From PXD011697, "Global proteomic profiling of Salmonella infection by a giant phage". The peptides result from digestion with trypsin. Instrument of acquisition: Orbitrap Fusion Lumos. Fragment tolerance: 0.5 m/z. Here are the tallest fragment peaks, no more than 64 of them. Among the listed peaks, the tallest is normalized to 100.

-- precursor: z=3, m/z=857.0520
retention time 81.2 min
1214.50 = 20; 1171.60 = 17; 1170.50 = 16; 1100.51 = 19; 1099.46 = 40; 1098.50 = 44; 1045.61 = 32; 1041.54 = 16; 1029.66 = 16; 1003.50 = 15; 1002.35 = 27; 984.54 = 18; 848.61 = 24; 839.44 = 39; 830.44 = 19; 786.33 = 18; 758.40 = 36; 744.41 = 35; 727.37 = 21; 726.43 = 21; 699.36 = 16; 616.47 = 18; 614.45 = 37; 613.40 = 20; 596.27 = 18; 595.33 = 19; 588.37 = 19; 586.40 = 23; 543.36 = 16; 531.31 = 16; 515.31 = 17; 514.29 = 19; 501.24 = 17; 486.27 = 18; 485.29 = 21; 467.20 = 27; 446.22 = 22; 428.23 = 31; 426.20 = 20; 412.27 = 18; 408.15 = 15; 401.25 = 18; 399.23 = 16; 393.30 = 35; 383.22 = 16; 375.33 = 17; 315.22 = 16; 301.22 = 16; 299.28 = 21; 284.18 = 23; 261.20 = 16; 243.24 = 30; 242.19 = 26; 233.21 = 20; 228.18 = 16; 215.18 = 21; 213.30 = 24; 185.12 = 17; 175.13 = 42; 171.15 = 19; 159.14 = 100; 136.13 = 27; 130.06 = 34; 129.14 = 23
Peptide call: GIAYLHMSEPDWAGGEPYSDAFR
ID confidence: 99%
PTMs: none
Molecular formula: C116H161N29O36S
Intensity explained: 33%
Bond coverage: 13 of 22
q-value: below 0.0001
Observed mass: 2568.134 Da
Order not shown by the fragments: G1-I2, Y4-M7, S8-E9, P10-D11, W12-A13, S19-D20, A21-F22
Matched peaks: 136.13 is immonium Y | 159.14 is immonium W | 171.15 is b_2 | 175.13 is y_1 | 242.19 is b_3 | 393.30 is y_3 | 428.23 is y_7^2 | 595.33 is y_5 | 758.40 is y_6 | 786.33 is b_7 | 984.54 is y_8 | 1002.35 is b_9 | 1003.50 is b_9+i | 1041.54 is y_9 | 1098.50 is y_10 | 1214.50 is b_11